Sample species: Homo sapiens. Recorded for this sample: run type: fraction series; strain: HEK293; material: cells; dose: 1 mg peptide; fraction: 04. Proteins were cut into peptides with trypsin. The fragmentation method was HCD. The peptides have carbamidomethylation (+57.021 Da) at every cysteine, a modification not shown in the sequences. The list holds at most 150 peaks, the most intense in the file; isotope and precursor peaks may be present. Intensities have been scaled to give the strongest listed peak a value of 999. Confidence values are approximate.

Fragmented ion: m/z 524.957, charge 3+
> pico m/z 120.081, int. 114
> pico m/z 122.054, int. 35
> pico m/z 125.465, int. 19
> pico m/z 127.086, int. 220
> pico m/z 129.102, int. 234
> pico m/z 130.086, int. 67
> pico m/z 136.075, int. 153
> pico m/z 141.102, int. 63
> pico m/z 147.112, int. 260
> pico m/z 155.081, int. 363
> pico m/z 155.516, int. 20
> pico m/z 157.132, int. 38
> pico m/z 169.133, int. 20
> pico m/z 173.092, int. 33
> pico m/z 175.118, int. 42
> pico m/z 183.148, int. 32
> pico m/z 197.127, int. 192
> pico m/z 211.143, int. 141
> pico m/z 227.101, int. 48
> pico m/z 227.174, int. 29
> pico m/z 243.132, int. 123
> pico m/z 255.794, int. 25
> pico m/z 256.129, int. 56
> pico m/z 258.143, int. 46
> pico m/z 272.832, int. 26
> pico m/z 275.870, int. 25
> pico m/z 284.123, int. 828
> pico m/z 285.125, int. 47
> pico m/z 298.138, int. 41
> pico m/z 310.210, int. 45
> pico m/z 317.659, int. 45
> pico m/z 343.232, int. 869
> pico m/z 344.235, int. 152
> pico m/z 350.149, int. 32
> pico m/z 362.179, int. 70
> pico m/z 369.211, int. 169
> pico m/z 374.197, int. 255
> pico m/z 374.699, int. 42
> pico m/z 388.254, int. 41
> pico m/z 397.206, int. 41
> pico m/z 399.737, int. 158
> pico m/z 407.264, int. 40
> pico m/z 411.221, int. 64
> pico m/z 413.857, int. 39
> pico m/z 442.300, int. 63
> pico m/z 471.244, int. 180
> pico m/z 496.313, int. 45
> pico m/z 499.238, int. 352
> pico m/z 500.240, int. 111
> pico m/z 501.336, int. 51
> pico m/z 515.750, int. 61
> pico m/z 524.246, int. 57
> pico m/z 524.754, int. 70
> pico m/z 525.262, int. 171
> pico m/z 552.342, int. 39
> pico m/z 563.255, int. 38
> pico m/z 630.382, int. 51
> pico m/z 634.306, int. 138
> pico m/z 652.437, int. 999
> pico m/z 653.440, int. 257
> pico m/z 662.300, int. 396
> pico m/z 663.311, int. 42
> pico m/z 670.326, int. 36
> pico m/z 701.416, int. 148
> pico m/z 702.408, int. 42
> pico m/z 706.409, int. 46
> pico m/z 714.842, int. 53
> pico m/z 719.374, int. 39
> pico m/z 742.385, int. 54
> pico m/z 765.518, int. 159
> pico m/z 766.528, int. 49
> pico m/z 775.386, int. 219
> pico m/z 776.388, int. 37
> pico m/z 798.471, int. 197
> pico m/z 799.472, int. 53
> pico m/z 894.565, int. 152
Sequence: (pyro)-QLHHYLPAEILQK
Chance of being right: 90%
Mods: cyclisation to pyroglutamate on the N-terminus
Formula: C74H113N19O19
Calculated monoisotopic mass: 1571.8460 Da
From protein: Poly(A) polymerase gamma (PAPOLG, Q9BWT3)
Protein positions: 491-503
Neutral mass: 1571.849 Da
Order taken from the database: Q1-H3, L11-Q12
Fragment matches:
y1: 147.112
y3: 388.254
y4: 501.336
y5: 630.382
y6: 701.416
y7: 798.471
y7 2+: 399.737
b3: 362.179
b4: 499.238
b5: 662.300
b6: 775.386
y1-H2O: 129.102
y1-NH3: 130.086
y2-NH3: 258.143
a2: 197.127
a4: 471.244
a5: 634.306
internal PAE: 298.138
internal LPAE: 411.221
imm(Y): 136.075
b4 iso1: 500.240
b6 iso1: 776.388
y7 iso1: 799.472
Another precursor seems to contribute: GPELPLVPVK, charge 2, m/z 524.82; its peaks: b2 155.081, b3 284.123, y3 343.232, b4 397.206, y4 442.300, y6 652.437, b7 706.409, y7 765.518, y8 894.565